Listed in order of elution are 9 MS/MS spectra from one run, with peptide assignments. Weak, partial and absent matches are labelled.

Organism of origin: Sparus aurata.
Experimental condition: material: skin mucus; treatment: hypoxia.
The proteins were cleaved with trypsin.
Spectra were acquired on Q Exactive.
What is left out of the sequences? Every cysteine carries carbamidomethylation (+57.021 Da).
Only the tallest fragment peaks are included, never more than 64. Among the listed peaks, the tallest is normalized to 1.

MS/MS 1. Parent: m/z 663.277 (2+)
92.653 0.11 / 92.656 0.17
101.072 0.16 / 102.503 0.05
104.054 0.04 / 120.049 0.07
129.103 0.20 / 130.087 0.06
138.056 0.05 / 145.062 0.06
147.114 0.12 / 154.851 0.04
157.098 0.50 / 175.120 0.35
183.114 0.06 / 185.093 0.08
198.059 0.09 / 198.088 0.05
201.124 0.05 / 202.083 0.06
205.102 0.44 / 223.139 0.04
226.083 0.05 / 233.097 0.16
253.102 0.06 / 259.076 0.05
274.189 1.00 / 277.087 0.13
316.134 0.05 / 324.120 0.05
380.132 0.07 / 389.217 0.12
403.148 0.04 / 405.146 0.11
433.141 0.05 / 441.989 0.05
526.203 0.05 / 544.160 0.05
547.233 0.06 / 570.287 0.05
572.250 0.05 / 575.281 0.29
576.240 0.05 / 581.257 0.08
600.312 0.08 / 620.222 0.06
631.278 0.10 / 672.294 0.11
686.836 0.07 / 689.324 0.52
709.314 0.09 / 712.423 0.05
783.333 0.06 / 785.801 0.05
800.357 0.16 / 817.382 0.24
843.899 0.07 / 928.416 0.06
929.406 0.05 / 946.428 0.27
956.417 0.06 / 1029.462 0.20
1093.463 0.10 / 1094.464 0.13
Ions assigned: {"y1 +R": 175.12, "y2 +V": 274.19, "y3 +D": 389.22, "y5 +GE": 575.28, "y6 +N": 689.32, "y7 +Q": 817.38, "y8 +E": 946.43, "y9 +M(+15.99)": 1093.46, "y9 2+": 547.23, "b2 +TM": 233.10, "b3 +M(+15.99)": 380.13, "y6-NH3": 672.29, "y7-NH3": 800.36, "y8-H2O": 928.42, "y8-NH3": 929.41, "y9-CH4SO": 1029.46, "b3-CH4SO": 316.13, "a2": 205.10, "p-CH4SO 2+": 631.28, "int(M(+15.99)E-H2O)": 259.08, "int(M(+15.99)E)": 277.09, "int(M(+15.99)EQ)": 405.15, "imm Q": 101.07, "imm M": 104.05, "y9 iso1": 1094.46}
Top hit: TMM(+15.99)EQNGEDVR, 99%
Molecular formula: C50H84N16O22S2
Matched intensity: 62%
Source protein: Apolipoprotein Eb (apoeb, A0A2R2UKZ3)

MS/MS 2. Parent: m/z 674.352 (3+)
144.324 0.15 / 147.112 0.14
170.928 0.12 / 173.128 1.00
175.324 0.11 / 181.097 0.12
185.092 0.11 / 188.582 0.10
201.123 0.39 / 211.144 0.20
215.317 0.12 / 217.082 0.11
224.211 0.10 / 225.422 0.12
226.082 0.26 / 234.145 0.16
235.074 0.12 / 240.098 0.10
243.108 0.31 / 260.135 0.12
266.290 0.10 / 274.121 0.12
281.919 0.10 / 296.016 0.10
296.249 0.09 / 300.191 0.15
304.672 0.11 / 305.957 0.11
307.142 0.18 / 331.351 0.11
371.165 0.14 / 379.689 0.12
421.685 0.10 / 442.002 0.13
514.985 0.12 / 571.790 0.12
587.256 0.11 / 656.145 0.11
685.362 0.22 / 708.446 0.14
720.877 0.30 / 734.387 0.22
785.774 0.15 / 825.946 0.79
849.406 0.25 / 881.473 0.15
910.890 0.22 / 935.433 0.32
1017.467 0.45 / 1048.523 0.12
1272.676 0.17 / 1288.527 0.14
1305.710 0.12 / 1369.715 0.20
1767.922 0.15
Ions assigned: {"y1 +K": 147.11, "y2 +S": 234.15, "y12": 1272.68, "y13 +P": 1369.72, "y13 2+": 685.36, "y14 2+ +A": 720.88, "y16 2+ +PL": 825.95, "b2 +NQ": 243.11, "b3 +Q": 371.17, "y17-NH3 2+": 881.47, "b2-NH3": 226.08}
Top hit: NQQPLAPQTVRPASANNSK, 90%
Molecular formula: C84H141N29O29
Matched intensity: 28%
Source protein: SCY1 like pseudokinase 2 (SCYL2, A0A671VR99)

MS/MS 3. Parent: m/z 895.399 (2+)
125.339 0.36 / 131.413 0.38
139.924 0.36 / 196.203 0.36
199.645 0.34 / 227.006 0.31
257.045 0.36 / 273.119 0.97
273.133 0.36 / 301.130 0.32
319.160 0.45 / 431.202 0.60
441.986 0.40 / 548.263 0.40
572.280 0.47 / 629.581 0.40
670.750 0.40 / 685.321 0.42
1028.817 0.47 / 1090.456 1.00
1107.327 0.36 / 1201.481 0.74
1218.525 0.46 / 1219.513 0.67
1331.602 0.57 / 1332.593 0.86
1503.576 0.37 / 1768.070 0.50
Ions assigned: {"y3 +GDK": 319.16, "y5 +TQ": 548.26, "y6 +H": 685.32, "y10": 1090.46, "y11 +Q": 1218.53, "y12 +L": 1331.60, "b3 +ASN": 273.12, "b5 +WL": 572.28, "y11-NH3": 1201.48, "int(NW-CO)": 273.13, "int(NW)": 301.13}
Top hit: ASNWLQGSCTHTQGDK, 90%
Molecular formula: C73H112N24O27S
Matched intensity: 45%

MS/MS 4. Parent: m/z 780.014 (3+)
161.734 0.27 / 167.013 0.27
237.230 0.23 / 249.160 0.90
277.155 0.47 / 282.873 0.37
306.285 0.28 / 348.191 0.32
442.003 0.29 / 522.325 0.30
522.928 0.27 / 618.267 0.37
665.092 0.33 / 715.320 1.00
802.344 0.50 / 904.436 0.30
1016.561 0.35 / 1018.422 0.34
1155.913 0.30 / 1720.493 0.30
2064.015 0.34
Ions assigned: {"y5": 618.27, "y6 +P": 715.32, "y7 +S": 802.34, "y9 +SE": 1018.42, "b2 +YI": 277.16, "b3 +A": 348.19, "a2": 249.16}
Top hit: YIAADKDGNVTGDSESPGPECR, 90%
Molecular formula: C95H148N28O39S
Matched intensity: 48%
Source protein: Fascin (FSCN1, A0A671WDE7)

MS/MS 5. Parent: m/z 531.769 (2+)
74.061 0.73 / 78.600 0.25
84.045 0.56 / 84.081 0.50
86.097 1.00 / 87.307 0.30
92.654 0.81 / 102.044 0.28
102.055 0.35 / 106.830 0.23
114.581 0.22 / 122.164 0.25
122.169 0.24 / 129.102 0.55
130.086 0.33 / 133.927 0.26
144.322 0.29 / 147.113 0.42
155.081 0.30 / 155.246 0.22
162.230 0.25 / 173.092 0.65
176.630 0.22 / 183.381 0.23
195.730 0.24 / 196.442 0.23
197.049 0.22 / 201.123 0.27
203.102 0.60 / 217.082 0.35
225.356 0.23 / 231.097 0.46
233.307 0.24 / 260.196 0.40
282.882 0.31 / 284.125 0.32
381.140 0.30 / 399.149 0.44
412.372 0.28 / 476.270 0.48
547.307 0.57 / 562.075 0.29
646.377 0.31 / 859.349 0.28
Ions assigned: {"y1 +K": 147.11, "y2 +I": 260.20, "y4 +SE": 476.27, "y5 +A": 547.31, "y6 +V": 646.38, "y1-H2O": 129.10, "y1-NH3": 130.09, "b3-H2O": 284.13, "b4-H2O": 399.15, "a1": 102.06, "a2": 173.09, "imm T": 74.06, "imm E-H2O": 84.05, "imm K-NH3": 84.08, "imm L/I": 86.10}
Top hit: EATDVASEIK, 90%
Molecular formula: C44H75N11O19
Matched intensity: 47%

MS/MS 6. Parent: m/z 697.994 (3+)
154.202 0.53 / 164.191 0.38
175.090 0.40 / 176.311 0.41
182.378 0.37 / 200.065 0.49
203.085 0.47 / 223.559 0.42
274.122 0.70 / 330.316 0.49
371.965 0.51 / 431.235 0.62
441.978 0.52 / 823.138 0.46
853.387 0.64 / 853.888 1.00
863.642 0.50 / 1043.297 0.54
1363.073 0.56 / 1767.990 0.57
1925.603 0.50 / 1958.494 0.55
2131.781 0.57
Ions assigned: {"y4": 431.24, "y15 2+": 853.39, "b2 +MA": 203.09, "b3 +A": 274.12, "a2": 175.09, "y15 2+ iso1": 853.89}
Top hit: MAAITNYMEGRPNPDAQGR, 60% or anything else, 40%

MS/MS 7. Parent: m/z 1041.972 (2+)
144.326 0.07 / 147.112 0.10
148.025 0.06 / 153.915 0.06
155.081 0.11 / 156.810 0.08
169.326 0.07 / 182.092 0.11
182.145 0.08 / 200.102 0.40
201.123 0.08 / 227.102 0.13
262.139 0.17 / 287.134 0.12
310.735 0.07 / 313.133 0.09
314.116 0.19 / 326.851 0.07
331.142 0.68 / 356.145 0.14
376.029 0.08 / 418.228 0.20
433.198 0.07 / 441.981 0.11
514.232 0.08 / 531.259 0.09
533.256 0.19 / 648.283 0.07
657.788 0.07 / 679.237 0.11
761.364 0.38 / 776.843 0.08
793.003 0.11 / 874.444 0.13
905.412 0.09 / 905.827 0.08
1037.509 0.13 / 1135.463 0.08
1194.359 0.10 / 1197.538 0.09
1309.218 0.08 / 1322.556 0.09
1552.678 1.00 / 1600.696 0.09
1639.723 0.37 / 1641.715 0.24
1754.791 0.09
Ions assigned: none made
Top hit: unknown

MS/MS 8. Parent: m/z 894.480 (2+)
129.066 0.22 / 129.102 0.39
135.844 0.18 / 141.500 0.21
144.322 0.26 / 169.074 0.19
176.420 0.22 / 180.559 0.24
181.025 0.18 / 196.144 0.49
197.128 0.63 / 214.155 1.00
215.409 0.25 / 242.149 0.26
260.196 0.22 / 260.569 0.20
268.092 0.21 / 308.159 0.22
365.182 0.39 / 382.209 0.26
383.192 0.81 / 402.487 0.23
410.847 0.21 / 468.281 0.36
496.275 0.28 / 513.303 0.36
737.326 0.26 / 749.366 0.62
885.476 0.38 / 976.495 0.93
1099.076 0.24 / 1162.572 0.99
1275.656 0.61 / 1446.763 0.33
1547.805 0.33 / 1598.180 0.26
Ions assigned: {"y2 +LK": 260.20, "y7": 749.37, "y9 +NL": 976.50, "y10 +W": 1162.57, "y11 +L": 1275.66, "b2 +QI": 242.15, "b5 +TGL": 513.30, "y1-H2O": 129.10, "b4-H2O": 382.21, "b4-NH3": 383.19, "b5-NH3": 496.28, "a2": 214.16, "p-H2O 2+": 885.48}
Top hit: QITGLLWNLSSADELK, 90%
Molecular formula: C80H130N20O26
Matched intensity: 53%
Source protein: Plakophilin 1 (PKP1, A0A671YI06)

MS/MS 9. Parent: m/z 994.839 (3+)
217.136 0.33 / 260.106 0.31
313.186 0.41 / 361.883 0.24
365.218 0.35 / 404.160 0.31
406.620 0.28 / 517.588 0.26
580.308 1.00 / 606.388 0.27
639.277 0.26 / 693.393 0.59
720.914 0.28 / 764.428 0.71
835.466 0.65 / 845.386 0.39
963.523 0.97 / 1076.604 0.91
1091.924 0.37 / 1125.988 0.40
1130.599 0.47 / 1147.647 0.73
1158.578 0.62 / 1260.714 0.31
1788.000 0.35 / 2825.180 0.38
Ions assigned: {"y3 +AFK": 365.22, "y5 +SQ": 580.31, "y6 +I": 693.39, "y7 +A": 764.43, "y8 +A": 835.47, "y9 +Q": 963.52, "y10 +I": 1076.60, "y11 +A": 1147.65, "b8-H2O": 845.39, "a2": 217.14, "int(MQ)": 260.11, "int(QLA)": 313.19, "int(SGMQ)": 404.16}
Top hit: IMTGDMTLVDELSGMQLAIQAAISQAFK, 90%
Molecular formula: C129H216N32O42S3
Matched intensity: 63%
Source protein: Leucine zipper and CTNNBIP1 domain containing (LZIC, A0A671UQC6)